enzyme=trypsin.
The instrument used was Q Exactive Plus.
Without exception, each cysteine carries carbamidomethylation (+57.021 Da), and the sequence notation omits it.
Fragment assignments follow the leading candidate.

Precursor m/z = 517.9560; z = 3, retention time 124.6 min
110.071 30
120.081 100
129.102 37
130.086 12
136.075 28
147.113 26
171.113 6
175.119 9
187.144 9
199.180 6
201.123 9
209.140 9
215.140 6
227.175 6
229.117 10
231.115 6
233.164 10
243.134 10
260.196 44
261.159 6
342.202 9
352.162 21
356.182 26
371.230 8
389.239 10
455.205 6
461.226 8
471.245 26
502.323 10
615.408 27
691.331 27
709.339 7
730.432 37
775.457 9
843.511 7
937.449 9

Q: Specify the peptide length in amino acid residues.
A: Residues: 13.

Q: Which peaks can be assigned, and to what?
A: 120.081 = immonium F; 260.196 = y_2; 730.432 = y_6; 129.102 = y_1-H2O; 110.071 = immonium H; 691.331 = b_6-H2O; 615.408 = y_5; 356.182 = b_3-H2O; 147.113 = y_1; 471.245 = int. DLLE; 130.086 = y_1-NH3; 243.134 = int. LE; 389.239 = y_3; 502.323 = y_4; 229.117 = int. ID; 201.123 = int. ID-CO; 187.144 = int. TI-CO; 209.140 = a_2; 342.202 = int. IDL; 937.449 = b_8; 461.226 = b_4; 371.230 = y_3-H2O; 709.339 = b_6; 843.511 = y_7; 215.140 = int. TI; 227.175 = int. LL; 199.180 = int. LL-CO; 231.115 = b_4^2+

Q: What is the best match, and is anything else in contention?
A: HVHSFTIDLLEIK
Estimated probability: 99%

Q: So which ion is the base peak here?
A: m/z 120.081 is assigned as immonium F, that is, the immonium ion of phenylalanine.